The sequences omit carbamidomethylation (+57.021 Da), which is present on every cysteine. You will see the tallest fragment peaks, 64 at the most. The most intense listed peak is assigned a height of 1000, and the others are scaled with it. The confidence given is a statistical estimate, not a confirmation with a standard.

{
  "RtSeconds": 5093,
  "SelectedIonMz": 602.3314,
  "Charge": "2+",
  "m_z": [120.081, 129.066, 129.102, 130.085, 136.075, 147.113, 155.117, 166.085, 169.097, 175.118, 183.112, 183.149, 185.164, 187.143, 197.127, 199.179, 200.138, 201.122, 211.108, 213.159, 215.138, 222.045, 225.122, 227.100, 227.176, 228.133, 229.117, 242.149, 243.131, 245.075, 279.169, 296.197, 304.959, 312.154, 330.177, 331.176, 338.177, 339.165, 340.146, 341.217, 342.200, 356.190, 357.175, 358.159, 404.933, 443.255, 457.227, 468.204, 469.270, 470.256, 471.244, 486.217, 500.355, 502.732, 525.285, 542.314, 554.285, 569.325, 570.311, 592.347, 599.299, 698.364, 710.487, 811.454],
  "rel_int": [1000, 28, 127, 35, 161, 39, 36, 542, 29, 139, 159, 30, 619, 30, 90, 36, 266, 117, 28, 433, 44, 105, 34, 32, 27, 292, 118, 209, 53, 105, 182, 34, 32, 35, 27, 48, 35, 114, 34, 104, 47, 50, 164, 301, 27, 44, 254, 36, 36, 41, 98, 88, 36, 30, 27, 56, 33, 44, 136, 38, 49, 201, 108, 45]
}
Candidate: VLEDIQLNLF
Chance of being right: 99%
Calculated monoisotopic mass: 1202.6547 Da; Error: -5.3 ppm; Matched intensity: 74%; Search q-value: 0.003; From protein: Bifunctional glutamate/proline--tRNA ligase (Eprs1, Q8CGC7); Residues: 1404-1413; Species: Mus musculus; Observed mass: 1202.648 Da; Peptide ends: one end was not made by the enzyme; Stretches of unproven order: V1-L2
Matched peaks: 120.081 imm(F) | 185.164 a2 | 166.085 y1 | 213.159 b2 | 358.159 internal LED | 228.133 internal LN | 200.138 internal LN-CO | 457.227 b4 | 242.149 internal IQ | 698.364 b6 | 279.169 y2 | 357.175 internal DIQ | 570.311 b5 | 229.117 internal DI | 201.122 internal DI-CO | 245.075 internal ED | 341.217 internal LNL | 471.244 internal LEDI | 486.217 internal EDIQ | 542.314 a5 | 243.131 internal LE | 356.190 internal QLN | 342.200 b3 | 811.454 b7 | 215.138 internal LE-CO | 470.256 internal DIQL | 225.122 internal LE-H2O | 340.146 internal LED-H2O

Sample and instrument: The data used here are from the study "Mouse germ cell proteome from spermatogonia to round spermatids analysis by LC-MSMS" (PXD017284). In terms of species, the sample is from Mus musculus. The sample: material: male germ cells; fraction: fraction 2. Digestion was done with trypsin. How were the spectra acquired? On Q Exactive HF, using HCD.